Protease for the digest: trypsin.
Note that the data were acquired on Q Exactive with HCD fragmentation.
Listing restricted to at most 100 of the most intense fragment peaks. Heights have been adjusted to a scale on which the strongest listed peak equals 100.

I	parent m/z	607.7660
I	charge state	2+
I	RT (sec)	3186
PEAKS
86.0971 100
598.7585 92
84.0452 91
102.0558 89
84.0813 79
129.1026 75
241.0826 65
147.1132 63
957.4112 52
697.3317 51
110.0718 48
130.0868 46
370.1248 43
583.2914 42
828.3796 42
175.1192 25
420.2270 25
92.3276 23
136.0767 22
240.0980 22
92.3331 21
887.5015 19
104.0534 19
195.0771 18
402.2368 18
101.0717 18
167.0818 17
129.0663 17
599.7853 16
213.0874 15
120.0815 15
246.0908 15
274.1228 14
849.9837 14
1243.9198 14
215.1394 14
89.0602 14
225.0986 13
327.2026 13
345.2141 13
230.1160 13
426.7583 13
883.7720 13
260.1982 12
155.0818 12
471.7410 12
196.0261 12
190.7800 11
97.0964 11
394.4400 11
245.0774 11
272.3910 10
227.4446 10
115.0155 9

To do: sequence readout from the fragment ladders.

The 2+ precursor at m/z 607.7660 corresponds to a neutral mass of 1213.517 Da.

In the y series, reading runs from the C-terminus and begins at water plus a proton (19.018):
y1 147.1132: +128.0954 = K
y2 260.1982: +113.0850 = L/I
y3 420.2270: +160.0288 = C(+57.02)
y4 583.2914: +163.0644 = Y
y5 697.3317: +114.0403 = N
y6 828.3796: +131.0479 = M
y7 957.4112: +129.0316 = E
Spacing between the final y ion and MH+: 257.11 = tentatively A + W, or E + Q, order unknown

So far the sequence reads {257.11}EMNYC(+57.02)LK, with masses in place of the unread parts. I and L are not distinguished.

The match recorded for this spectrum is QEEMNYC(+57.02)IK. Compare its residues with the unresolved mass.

Gap 257.11 -> QE (257.101)
Peptide mass: 1213.511 Da (calculated).

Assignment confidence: very strong
Explained peaks: 147.1132 -> y1 | 260.1982 -> y2 | 420.2270 -> y3 | 583.2914 -> y4 | 697.3317 -> y5 | 828.3796 -> y6 | 957.4112 -> y7 | 129.1026 -> y1-H2O | 130.0868 -> y1-NH3 | 240.0980 -> b2-H2O | 241.0826 -> b2-NH3 | 370.1248 -> b3-NH3 | 101.0717 -> a1 | 230.1160 -> a2 | 598.7585 -> prec-H2O++ | 246.0908 -> internal MN | 274.1228 -> internal C(+57.02)I | 84.0452 -> imm. E-H2O | 84.0813 -> imm. K-NH3 | 86.0971 -> imm. L/I | 102.0558 -> imm. E | 104.0534 -> imm. M | 136.0767 -> imm. Y